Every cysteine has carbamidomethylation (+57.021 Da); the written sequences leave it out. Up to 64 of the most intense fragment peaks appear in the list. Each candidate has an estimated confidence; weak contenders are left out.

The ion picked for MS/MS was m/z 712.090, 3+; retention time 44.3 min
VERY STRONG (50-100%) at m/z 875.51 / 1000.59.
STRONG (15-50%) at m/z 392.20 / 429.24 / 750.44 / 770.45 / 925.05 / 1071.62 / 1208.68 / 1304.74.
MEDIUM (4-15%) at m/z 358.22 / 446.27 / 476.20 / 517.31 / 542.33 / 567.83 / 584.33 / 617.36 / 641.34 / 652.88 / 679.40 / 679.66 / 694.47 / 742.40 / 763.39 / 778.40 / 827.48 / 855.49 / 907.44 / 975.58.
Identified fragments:
446.27	y3 +WIK
517.31	y4 +A
1000.59	y9
1071.62	y10 +A
1208.68	y11 +H
770.45	y14 2+ +FAL
875.51	y16 2+ +PL
925.05	y17 2+ +V
567.83	b11 2+
429.24	y3-NH3
1304.74	y12-NH3
652.88	y12-NH3 2+
542.33	int(PLFAL)
Candidate peptides:
1) SVVVPLFALHAPSSIVAWIK: 90%
Modifications: none
Chemical formula: C104H164N24O24
Monoisotopic mass: 2133.2350 Da
Explained intensity: 66%
Bonds covered: 8 of 19
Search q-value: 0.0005
Order not shown by the fragments: S1-V3, P5-L6, F7-L9, P12-V16, W18-K20

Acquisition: Sample from Arabidopsis thaliana. The sample: strain: Col-0; time: 2.5 weeks growth; medium: soil, 16 hour photoperiod. Digestion enzyme: trypsin. MS instrument: Q Exactive.